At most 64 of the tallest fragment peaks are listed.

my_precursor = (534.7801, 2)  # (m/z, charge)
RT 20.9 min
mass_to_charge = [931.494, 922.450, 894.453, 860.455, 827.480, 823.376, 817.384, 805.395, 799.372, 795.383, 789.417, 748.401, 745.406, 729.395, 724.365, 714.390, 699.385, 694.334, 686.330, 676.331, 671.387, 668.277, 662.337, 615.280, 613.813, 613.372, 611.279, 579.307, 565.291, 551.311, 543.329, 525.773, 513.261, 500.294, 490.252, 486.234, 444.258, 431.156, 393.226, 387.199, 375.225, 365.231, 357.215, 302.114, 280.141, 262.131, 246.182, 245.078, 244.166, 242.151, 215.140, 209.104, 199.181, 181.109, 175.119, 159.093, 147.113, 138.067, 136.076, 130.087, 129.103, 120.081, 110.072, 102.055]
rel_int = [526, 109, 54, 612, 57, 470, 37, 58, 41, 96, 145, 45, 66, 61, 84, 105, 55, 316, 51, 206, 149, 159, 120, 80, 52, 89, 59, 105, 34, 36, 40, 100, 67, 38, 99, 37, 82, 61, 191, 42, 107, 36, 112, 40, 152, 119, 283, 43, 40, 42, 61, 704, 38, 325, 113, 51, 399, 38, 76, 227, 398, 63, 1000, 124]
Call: HAALWDEVK 99%
Modified residues: none | Theoretical neutral mass: 1067.5400 Da | Error: +5.3 ppm | Backbone bonds with an ion: 8 of 8 | Species: Nitratidesulfovibrio vulgaris | Order not shown by the fragments: none
Fragment ions:
147.11 y1
246.18 y2
375.23 y3
490.25 y4
676.33 y5
789.42 y6
860.46 y7
931.49 y8
209.10 b2
280.14 b3
393.23 b4
579.31 b5
694.33 b6
823.38 b7
922.45 b8
129.10 y1-H2O
130.09 y1-NH3
357.22 y3-H2O
262.13 b3-H2O
181.11 a2
365.23 a4
551.31 a5
795.38 a7
894.45 a8
525.77 precursor-H2O(2+)
245.08 int. DE
302.11 int. WD
431.16 int. WDE
486.23 int. ALWD
102.06 imm(E)
110.07 imm(H)
159.09 imm(W)
Looks chimeric with: ELLGNVPATR (2+, m/z 535.31): y1 175.12, y4 444.26, y5 543.33, y7 714.39, y8 827.48

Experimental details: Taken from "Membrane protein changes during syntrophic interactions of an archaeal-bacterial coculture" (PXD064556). Species in the dataset: Nitratidesulfovibrio vulgaris str. Hildenborough and Methanococcus maripaludis S2. Protease: trypsin. The instrument in this experiment was Orbitrap Exploris 480; ions were fragmented by HCD.